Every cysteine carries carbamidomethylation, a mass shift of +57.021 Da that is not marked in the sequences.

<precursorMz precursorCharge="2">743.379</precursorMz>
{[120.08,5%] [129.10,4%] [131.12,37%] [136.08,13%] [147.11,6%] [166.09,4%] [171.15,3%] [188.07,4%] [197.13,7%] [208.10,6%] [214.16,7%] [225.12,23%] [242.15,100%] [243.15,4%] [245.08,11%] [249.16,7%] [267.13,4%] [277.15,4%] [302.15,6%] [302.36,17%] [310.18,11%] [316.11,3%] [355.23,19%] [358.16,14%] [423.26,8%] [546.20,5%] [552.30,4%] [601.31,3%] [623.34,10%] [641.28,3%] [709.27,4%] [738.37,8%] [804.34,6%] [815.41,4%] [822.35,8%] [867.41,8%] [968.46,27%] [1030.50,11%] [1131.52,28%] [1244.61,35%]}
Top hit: LQLYTEDAEIYK, high, 99%
PTMs: none | Calculated mass: 1484.7399 Da | Intensity explained: 69% | Backbone bonds with an ion: 10 of 11 | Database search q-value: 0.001 | Residues the ladder does not order: L1-Q2
Explained peaks:
| m/z | ion |
|---|---|
| 147.11 | y1 |
| 310.18 | y2 |
| 423.26 | y3 |
| 552.30 | y4 |
| 623.34 | y5 |
| 738.37 | y6 |
| 867.41 | y7 |
| 968.46 | y8 |
| 1131.52 | y9 |
| 1244.61 | y10 |
| 242.15 | b2 |
| 355.23 | b3 |
| 129.10 | y1-H2O |
| 225.12 | b2-NH3 |
| 214.16 | a2 |
| 245.08 | internal-ED |
| 249.16 | internal-LY-CO |
| 277.15 | internal-LY |
| 316.11 | internal-EDA |
| 136.08 | imm(Y) |

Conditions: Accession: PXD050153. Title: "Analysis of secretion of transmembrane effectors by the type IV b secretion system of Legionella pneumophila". Sample source (organism): Legionella pneumophila. Enzyme: trypsin. Spectra from Q Exactive, fragmentation method HCD.